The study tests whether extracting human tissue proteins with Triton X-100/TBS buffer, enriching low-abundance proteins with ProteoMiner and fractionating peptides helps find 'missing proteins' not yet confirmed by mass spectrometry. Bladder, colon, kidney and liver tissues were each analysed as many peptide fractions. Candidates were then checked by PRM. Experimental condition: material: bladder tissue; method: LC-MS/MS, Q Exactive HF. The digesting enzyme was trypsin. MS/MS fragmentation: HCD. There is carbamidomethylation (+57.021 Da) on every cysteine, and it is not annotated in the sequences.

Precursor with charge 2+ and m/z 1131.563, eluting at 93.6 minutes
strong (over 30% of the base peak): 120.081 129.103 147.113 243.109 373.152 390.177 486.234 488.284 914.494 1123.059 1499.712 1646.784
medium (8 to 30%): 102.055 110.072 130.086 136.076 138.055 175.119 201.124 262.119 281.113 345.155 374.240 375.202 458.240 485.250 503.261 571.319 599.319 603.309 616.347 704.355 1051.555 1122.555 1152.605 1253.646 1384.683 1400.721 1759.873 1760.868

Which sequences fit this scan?
QNFLLFDMTTHPLTN(+0.98)NNIK
P(correct): 0.85
Not ruled out: QNFLLFDMTTHPLTNN(+0.98)NIK (0.15)
Too few site-determining ions to place the modification firmly.

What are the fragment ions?
147.113,y1
374.240,y3
488.284,y4
603.309,y5
704.355,y6
914.494,y8
1051.555,y9
1152.605,y10
1253.646,y11
1384.683,y12
1499.712,y13
1646.784,y14
1759.873,y15
243.109,b2
390.177,b3
503.261,b4
616.347,b5
129.103,y1-H2O
130.086,y1-NH3
373.152,b3-NH3
485.250,b4-H2O
486.234,b4-NH3
599.319,b5-NH3
1122.555,prec-H2O++
1123.059,prec-NH3++
262.119,NF internal
375.202,NFL internal
110.072,immonium H
120.081,immonium F
1760.868,y15 isotope

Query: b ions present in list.
b2, b3, b4 and b5.

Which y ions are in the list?
y1, y3, y4, y5, y6, y8, y9, y10, y11, y12, y13, y14 and y15.

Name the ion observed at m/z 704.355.
That's y6 at m/z 704.355, in other words the last 6 residues (TNNNIK), charge 1+.

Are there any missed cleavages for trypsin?
None.